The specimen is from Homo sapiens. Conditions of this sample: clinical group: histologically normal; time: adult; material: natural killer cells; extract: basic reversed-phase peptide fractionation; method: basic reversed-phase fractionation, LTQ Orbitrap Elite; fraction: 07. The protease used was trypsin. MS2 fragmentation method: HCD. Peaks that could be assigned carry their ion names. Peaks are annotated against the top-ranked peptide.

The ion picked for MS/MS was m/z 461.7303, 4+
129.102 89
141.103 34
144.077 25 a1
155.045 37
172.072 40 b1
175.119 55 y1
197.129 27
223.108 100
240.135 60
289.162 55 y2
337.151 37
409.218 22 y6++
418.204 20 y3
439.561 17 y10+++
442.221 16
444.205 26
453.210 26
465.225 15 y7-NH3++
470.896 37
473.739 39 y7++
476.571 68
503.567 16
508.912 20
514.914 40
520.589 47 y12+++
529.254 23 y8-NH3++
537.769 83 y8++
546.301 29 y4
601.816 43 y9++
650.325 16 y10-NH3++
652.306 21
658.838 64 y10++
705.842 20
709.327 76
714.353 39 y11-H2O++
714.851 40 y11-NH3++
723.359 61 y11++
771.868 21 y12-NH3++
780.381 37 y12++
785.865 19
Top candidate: [Carbamyl]-QLNENKQERDKENR, secure, 99%
Molecular formula: C72H122N28O29
Monoisotopic mass: 1842.8933 Da
Share of listed intensity explained: 51%
Backbone bonds with an ion: 12 of 13
Taxon: Homo sapiens
Measured neutral mass: 1842.892 Da
Order not fixed by the main ion series: R9-D10